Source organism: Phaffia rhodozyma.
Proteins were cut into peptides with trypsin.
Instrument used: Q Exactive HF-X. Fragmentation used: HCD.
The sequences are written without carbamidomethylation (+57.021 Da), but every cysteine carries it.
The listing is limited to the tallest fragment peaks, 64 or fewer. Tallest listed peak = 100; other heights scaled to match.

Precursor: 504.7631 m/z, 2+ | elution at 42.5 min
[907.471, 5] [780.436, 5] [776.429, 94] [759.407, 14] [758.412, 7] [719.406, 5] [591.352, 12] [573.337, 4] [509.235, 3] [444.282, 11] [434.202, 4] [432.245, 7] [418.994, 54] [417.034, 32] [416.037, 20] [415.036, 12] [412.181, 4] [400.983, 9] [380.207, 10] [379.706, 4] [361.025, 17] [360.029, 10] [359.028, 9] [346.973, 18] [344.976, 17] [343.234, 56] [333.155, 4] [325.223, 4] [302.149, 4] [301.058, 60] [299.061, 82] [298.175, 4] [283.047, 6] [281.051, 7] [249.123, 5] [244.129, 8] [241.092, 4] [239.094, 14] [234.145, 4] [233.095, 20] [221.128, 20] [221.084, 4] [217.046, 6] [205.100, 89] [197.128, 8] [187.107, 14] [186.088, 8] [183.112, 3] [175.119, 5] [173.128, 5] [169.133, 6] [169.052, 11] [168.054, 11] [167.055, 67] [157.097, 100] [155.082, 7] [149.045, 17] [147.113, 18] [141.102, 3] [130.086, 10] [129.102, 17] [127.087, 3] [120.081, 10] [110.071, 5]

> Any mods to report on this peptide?
Negative.

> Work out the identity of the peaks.
147.113 is y1 +K, 343.234 is y3 +PV, 444.282 is y4 +T, 591.352 is y5 +F, 719.406 is y6 +Q, 776.429 is y7 +G, 907.471 is y8 +M, 233.095 is b2 +TM, 129.102 is y1-H2O, 130.086 is y1-NH3, 325.223 is y3-H2O, 573.337 is y5-H2O, 758.412 is y7-H2O, 759.407 is y7-NH3, 380.207 is y7-NH3^2, 205.100 is a2, 298.175 is TPV internal, 333.155 is GQF internal, 434.202 is GQFT internal, 120.081 is F immonium

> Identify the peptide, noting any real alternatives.
TMGQFTPVK [99%]

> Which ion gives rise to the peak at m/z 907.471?
Identity of m/z 907.471: y8 - the last 8 residues (MGQFTPVK), charge 1+.

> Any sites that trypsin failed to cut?
Zero.